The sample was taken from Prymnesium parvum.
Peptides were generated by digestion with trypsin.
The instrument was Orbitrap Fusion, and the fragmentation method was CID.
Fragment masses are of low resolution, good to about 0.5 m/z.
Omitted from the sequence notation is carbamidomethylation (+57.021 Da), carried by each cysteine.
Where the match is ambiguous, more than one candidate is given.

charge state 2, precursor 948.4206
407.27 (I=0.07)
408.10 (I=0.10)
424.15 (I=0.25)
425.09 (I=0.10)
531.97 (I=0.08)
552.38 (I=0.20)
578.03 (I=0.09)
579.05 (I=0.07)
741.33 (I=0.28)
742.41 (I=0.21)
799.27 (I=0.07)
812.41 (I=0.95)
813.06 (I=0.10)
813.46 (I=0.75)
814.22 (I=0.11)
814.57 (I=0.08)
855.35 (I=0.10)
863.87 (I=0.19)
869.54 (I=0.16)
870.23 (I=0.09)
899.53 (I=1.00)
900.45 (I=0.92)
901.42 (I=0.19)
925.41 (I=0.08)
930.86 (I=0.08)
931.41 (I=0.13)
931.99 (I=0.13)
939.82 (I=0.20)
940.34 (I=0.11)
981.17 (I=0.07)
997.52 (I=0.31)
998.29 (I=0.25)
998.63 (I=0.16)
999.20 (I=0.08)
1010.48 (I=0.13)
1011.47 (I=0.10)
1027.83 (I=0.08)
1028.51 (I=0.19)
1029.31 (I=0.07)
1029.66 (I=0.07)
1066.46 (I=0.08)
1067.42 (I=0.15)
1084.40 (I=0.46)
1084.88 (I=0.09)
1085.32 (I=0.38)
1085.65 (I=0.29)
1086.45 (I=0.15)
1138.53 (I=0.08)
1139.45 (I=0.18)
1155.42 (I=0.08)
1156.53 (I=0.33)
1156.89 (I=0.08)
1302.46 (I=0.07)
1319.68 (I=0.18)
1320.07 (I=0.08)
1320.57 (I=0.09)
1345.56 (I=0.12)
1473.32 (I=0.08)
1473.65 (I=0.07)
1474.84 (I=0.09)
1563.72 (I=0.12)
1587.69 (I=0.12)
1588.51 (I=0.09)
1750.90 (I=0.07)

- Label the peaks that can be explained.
  407.27 is y3-NH3, 424.15 is y3, 425.09 is y3 isotope, 552.38 is y4, 741.33 is b6, 812.41 is y6, 869.54 is b7, 899.53 is y7, 939.82 is precursor-H2O++, 997.52 is b8, 1010.48 is y8-NH3, 1011.47 is y8-NH3 isotope, 1066.46 is b9-H2O, 1067.42 is b9-NH3, 1084.40 is b9, 1138.53 is y9-NH3, 1155.42 is y9

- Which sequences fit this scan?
  AVYDEYQQSPYQNYK (0.99)

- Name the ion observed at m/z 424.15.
  At m/z 424.15 the ion is y3, which denotes the last 3 residues (NYK), charge 1+.